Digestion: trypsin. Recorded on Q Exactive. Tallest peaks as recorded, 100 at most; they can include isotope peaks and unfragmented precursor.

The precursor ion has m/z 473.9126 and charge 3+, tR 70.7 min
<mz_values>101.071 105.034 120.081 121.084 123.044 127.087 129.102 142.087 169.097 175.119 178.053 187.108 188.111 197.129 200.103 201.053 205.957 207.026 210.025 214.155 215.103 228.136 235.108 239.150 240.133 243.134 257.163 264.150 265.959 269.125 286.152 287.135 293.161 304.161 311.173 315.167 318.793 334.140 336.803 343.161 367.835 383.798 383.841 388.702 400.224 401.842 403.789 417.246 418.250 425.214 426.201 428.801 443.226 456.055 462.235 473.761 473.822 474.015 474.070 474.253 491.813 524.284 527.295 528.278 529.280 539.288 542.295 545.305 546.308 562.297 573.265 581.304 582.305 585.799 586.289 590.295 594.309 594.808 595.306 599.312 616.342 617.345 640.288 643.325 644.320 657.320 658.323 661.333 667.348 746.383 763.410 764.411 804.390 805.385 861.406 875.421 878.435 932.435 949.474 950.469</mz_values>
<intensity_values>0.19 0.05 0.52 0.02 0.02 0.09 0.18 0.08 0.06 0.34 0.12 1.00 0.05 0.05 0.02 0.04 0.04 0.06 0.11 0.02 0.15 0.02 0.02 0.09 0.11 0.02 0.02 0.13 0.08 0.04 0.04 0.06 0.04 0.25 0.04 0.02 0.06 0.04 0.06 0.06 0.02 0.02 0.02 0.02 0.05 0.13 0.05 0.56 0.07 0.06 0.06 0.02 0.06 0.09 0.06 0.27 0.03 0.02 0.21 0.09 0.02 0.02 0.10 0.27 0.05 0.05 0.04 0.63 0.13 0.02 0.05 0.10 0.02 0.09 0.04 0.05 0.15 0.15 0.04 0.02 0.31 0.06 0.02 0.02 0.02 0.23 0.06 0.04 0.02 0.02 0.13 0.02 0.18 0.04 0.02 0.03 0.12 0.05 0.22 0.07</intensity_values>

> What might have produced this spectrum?
  DVQKADFAQIER (prob. 99%)

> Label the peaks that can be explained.
101.071 = immonium Q; 120.081 = immonium F; 121.084 = immonium F M+1; 175.119 = y(1); 187.108 = a(2); 188.111 = a(2) M+1; 200.103 = internal AQ; 215.103 = b(2); 228.136 = internal VQ; 243.134 = internal IE; 257.163 = internal QK; 264.150 = y(4)-18(2+); 286.152 = y(2)-18; 287.135 = y(2)-17; 304.161 = y(2); 315.167 = a(3); 334.140 = internal ADF; 343.161 = b(3); 417.246 = y(3); 418.250 = y(3) M+1; 443.226 = internal QKAD; 462.235 = internal KADF; 524.284 = b(5)-18; 527.295 = y(4)-18; 528.278 = y(4)-17; 529.280 = y(4)-17 M+1; 539.288 = y(9)(2+); 542.295 = b(5); 545.305 = y(4); 546.308 = y(4) M+1; 594.309 = y(10)-18(2+); 594.808 = y(10)-17(2+); 595.306 = y(10)-17(2+) M+1; 599.312 = y(5)-17; 616.342 = y(5); 617.345 = y(5) M+1; 640.288 = b(6)-17; 657.320 = b(6); 658.323 = b(6) M+1; 746.383 = y(6)-17; 763.410 = y(6); 764.411 = y(6) M+1; 804.390 = b(7); 861.406 = y(7)-17; 875.421 = b(8); 878.435 = y(7); 949.474 = y(8); 950.469 = y(8) M+1